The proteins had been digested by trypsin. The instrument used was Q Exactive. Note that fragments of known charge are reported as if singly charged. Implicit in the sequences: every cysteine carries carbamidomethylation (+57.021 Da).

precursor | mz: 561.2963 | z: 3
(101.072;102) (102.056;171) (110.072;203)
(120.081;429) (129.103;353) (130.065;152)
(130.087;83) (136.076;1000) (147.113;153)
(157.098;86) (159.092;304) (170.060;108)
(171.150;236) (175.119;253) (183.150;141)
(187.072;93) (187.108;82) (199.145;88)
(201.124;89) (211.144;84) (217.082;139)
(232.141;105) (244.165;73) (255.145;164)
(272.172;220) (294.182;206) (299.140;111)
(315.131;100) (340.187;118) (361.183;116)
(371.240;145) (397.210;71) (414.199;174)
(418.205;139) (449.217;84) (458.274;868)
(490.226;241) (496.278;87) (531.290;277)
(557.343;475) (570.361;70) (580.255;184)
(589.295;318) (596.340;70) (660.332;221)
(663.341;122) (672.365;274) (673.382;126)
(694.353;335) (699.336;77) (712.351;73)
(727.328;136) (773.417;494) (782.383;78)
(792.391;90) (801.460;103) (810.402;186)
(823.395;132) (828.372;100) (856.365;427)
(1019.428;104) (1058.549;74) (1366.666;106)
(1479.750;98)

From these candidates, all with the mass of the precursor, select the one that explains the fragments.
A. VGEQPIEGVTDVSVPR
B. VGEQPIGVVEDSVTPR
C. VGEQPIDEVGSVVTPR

Which one? A, VGEQPIEGVTDVSVPR. Series b and y, matched ions: 11 for A, 5 for B and 5 for C.

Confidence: 99%
Ions assigned:
458.27: y4
773.42: y7
557.34: y5
129.10: a2
672.37: y6
175.12: y1
272.17: y2
810.40: b8
414.20: b4
102.06: immonium E
255.15: y2-NH3
371.24: y3
340.19: internal PIE
101.07: immonium Q
315.13: internal GEQ
792.39: b8-H2O
496.28: internal PIEGV
157.10: b2
1058.55: y10
397.21: internal PIEG